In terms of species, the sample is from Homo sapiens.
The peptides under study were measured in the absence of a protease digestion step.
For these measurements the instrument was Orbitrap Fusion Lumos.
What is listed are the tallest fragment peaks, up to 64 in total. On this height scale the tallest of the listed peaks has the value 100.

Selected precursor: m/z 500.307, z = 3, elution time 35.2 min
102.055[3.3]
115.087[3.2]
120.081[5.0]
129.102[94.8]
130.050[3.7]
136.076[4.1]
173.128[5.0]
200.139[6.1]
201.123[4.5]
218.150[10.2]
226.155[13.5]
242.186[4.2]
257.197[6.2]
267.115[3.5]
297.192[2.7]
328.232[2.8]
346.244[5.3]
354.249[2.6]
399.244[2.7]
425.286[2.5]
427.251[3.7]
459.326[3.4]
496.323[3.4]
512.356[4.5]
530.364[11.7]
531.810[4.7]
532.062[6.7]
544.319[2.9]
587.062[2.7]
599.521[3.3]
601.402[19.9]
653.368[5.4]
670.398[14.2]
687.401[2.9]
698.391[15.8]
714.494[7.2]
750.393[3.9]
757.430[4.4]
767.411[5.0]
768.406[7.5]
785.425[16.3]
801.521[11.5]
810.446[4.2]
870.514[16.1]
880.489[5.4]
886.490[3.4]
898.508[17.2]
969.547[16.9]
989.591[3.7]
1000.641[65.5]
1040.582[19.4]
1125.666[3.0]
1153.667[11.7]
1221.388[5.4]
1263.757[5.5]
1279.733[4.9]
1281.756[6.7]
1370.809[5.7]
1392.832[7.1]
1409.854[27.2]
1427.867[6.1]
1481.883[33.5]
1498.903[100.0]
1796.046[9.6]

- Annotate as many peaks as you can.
  218.150 y2, 346.244 y3, 459.326 y4, 530.364 y5, 601.402 y6, 801.521 y8, 1370.809 y13, 698.391 b6, 785.425 b7, 898.508 b8, 969.547 b9, 1040.582 b10, 1153.667 b11, 1281.756 b12, 1409.854 b13, 200.139 y2-18, 201.123 y2-17, 328.232 y3-18, 767.411 b7-18, 768.406 b7-17, 1263.757 b12-18, 1392.832 b13-17, 670.398 a6, 757.430 a7, 870.514 a8, 1125.666 a11, 1498.903 precursor, 102.055 imm(E)

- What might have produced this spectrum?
  KERNGLSLAALKKA
Estimated confidence: confident, 99%

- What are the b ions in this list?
  b6, b7, b8, b9, b10, b11, b12 and b13.

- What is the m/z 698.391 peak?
  At m/z 698.391 the ion is b6, which denotes the first 6 residues (KERNGL), charge 1+.

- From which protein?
  Histone H1.5 (H1-5, P16401), residues 55 to 68.